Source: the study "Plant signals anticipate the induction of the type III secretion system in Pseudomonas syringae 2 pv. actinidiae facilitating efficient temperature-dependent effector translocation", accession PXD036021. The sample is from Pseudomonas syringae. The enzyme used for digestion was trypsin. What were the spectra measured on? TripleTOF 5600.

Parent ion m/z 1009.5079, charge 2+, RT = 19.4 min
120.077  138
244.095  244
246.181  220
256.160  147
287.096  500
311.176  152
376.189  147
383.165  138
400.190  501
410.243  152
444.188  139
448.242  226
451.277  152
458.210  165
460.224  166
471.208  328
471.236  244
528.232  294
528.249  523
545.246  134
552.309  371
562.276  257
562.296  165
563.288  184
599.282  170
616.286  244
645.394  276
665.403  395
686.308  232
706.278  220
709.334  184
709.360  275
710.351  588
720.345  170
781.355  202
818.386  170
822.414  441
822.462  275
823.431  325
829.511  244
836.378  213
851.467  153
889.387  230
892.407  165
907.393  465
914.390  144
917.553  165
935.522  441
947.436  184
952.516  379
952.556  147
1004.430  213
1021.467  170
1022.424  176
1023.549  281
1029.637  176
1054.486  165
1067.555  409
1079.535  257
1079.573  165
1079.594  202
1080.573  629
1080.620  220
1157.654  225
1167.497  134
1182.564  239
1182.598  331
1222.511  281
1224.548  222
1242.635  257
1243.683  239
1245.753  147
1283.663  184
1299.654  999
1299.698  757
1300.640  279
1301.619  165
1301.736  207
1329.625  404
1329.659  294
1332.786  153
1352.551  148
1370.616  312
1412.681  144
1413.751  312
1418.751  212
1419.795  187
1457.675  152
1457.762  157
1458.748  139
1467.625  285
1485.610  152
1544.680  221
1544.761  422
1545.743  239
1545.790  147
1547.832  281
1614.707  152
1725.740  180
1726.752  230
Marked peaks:
552.309 y(4)
665.403 y(5)
720.345 y(11)-H2O++
818.386 b(8)-H2O
851.467 y(6)
952.516 y(7)
1067.555 y(8)
1167.497 b(11)
1182.564 y(9)
1329.659 y(10)
1544.761 y(12)
Best candidate: VGVAM(ox)SQFDDTWLTYLR
Chance of being right: 90%
Alternatives: nothing close
Modified residues: oxidation on M5
Calculated monoisotopic mass: 2016.9615 Da
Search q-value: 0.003
Residues the ladder does not order: V1-M5, S6-Q7, T14-R17